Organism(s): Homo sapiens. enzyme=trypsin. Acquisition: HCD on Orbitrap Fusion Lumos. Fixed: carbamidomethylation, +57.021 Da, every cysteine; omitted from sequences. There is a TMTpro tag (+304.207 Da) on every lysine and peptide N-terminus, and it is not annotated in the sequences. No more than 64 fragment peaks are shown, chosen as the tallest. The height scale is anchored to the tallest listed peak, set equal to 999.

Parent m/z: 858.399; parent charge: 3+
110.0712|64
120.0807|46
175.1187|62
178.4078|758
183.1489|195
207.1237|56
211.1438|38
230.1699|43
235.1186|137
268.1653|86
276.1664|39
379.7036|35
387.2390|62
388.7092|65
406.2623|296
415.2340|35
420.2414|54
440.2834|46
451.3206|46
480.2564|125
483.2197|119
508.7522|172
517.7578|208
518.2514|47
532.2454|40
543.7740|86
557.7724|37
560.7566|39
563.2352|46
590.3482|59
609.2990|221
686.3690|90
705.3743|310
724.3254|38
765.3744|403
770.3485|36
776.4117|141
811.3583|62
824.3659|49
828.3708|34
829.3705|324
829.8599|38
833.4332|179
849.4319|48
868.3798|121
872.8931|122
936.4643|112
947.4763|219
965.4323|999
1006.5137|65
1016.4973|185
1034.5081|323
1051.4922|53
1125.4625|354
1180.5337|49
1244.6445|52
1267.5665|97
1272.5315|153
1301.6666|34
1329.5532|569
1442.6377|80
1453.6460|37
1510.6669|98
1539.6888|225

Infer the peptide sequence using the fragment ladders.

The precursor m/z of 858.399 at charge 3+ translates to a neutral mass of 2572.175 Da.

From the C-terminus, the y series, with water plus one proton (19.018) as its origin:
y1 175.1187: +156.1009 = R
y2 276.1664: +101.0477 = T
y4 480.2564: +204.0900 = a gap that could be F + G
y5 609.2990: +129.0426 = E
y6 724.3254: +115.0264 = D
y7 811.3583: +87.0329 = S
y8 868.3798: +57.0215 = G
y9 965.4323: +97.0525 = P
y10 1125.4625: +160.0302 = C(+57.02)
y11 1272.5315: +147.0690 = F
y12 1329.5532: +57.0217 = G
y13 1442.6377: +113.0845 = L/I
y14 1539.6888: +97.0511 = P
From the last y ion up to MH+: 1033.49 = a gap that this step does not resolve

b ladder from the N-terminus, baseline proton = 1.007:
b1 406.2623: +405.2550 = T with the terminal +304.21
b3 590.3482: +184.0859 = a gap that could be P + S
b4 705.3743: +115.0261 = D
b5 776.4117: +71.0374 = A
b6 833.4332: +57.0215 = G
b7 947.4763: +114.0431 = N
b8 1034.5081: +87.0318 = S
b10 1244.6445: +210.1364 = a gap that could be L/I + P
b11 1301.6666: +57.0221 = G

Partial sequence: T[gap 184.0859]DAGNSPLGFCPGSDE[gap 204.0900]TR. Any L could be I.

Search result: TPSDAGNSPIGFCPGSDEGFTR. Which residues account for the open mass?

PS weighs 184.085, for the gap of 184.0859.
GF weighs 204.090, for the gap of 204.0900.
Its calculated mass is 2572.182 Da, and the precursor gives 2572.175.

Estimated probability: 0.99
Identified fragments:
m/z 120.08: imm. F
m/z 175.12: y1
m/z 183.15: internal-PI-CO
m/z 211.14: internal-PI
m/z 268.17: internal-PIG
m/z 276.17: y2
m/z 406.26: b1
m/z 415.23: internal-PIGF
m/z 480.26: y4
m/z 483.22: y9 2+
m/z 563.24: y10 2+
m/z 590.35: b3
m/z 609.30: y5
m/z 705.37: b4
m/z 724.33: y6
m/z 770.35: y14 2+
m/z 776.41: b5
m/z 811.36: y7
m/z 833.43: b6
m/z 868.38: y8
m/z 947.48: b7
m/z 965.43: y9
m/z 1006.51: a8
m/z 1016.50: b8-H2O
m/z 1034.51: b8
m/z 1125.46: y10
m/z 1244.64: b10
m/z 1272.53: y11
m/z 1301.67: b11
m/z 1329.55: y12
m/z 1442.64: y13
m/z 1539.69: y14